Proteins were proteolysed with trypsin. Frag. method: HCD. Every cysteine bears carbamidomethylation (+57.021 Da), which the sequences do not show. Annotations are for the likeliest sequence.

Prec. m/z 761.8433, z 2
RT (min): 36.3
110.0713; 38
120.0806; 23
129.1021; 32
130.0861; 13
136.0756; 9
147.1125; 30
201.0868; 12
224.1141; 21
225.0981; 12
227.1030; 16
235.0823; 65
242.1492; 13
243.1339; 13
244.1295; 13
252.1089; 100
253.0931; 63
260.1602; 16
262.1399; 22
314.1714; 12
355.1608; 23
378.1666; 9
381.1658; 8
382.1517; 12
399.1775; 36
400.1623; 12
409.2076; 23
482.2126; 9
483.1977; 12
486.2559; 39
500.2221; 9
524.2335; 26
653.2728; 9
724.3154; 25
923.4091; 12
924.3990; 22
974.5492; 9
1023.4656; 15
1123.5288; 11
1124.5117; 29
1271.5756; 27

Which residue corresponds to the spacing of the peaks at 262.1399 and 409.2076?
The residue mass of phenylalanine (F) is 147.0684, which matches the gap of 147.0677.

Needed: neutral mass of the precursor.
Computed: 1521.672 Da. Method: (m/z − 1.00728) × 2.

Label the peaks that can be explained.
147.1125 y1; 262.1399 y2; 409.2076 y3; 524.2335 y4; 653.2728 y5; 724.3154 y6; 924.3990 y8; 1023.4656 y9; 1124.5117 y10; 1271.5756 y11; 252.1089 b2; 399.1775 b3; 500.2221 b4; 129.1021 y1-H2O; 130.0861 y1-NH3; 244.1295 y2-H2O; 235.0823 b2-NH3; 381.1658 b3-H2O; 382.1517 b3-NH3; 482.2126 b4-H2O; 483.1977 b4-NH3; 224.1141 a2; 201.0868 int(AQ[Deamidated]); 110.0713 immonium H; 120.0806 immonium F

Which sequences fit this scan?
#1 NHFTVAQ[Deamidated]AEDFDK 0.99

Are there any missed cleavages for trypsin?
Missed cleavages: none.

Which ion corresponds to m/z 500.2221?
Ion: b4. m/z: 500.2221. Corresponds to the first 4 residues (NHFT), charge 1+.